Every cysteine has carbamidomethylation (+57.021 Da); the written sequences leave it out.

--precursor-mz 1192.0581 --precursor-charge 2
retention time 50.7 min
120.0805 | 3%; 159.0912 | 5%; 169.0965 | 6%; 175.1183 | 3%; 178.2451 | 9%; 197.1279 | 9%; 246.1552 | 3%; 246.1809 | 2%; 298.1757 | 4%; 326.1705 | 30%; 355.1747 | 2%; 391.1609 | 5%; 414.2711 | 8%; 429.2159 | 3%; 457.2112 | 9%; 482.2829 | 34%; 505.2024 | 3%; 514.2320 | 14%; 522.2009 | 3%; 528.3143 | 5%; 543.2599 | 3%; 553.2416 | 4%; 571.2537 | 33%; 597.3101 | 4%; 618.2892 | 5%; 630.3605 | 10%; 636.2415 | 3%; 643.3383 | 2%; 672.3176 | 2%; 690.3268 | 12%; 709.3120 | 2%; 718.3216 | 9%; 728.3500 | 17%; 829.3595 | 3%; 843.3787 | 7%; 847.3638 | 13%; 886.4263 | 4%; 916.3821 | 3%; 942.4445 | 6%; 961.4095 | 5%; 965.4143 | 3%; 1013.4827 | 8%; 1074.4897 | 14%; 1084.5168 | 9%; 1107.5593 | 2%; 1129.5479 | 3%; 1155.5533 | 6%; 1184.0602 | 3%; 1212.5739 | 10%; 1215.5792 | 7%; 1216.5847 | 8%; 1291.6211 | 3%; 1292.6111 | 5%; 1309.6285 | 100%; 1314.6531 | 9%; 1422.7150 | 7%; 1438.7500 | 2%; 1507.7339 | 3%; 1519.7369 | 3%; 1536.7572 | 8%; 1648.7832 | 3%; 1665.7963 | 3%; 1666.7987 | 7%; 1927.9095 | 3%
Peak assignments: 175.1183 y1 +R; 246.1552 y2 +A; 482.2829 y4 +HV; 597.3101 y5 +D; 728.3500 y6 +M; 843.3787 y7 +D; 942.4445 y8 +V; 1013.4827 y9 +A; 1084.5168 y10 +A; 1155.5533 y11 +A; 1212.5739 y12 +G; 1309.6285 y13 +P; 1422.7150 y14 +L; 1536.7572 y15 +N; 1665.7963 y16 +E; 197.1279 b2 +(+26.02)-LG; 326.1705 b3 +E; 457.2112 b4 +M; 514.2320 b5 +G; 571.2537 b6 +G; 718.3216 b7 +F; 847.3638 b8 +E; 961.4095 b9 +N; 1074.4897 b10 +L; 1291.6211 y13-H2O; 1292.6111 y13-NH3; 1519.7369 y15-NH3; 1648.7832 y16-NH3; 553.2416 b6-H2O; 829.3595 b8-H2O; 298.1757 a3; 429.2159 a4; 543.2599 a6; 690.3268 a7; 391.1609 FEN internal; 120.0805 immonium F
Peptide call: (+26.02)-LGEMGGFENLPGAAAVDMDHVAR
Conf.: good, 90%
Mods: an acetaldehyde adduct on the N-terminus; Calculated mass: 2382.1097 Da; Mass error: -3.4 ppm; Intensity explained: 77%; Bonds covered: 20 of 22; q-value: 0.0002; Observed mass: 2382.102 Da

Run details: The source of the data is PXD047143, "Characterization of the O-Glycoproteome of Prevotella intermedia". Taxonomy: Prevotella intermedia ATCC 25611 = DSM 20706. Cleavage enzyme: trypsin. Spectrometer: Orbitrap Fusion Lumos.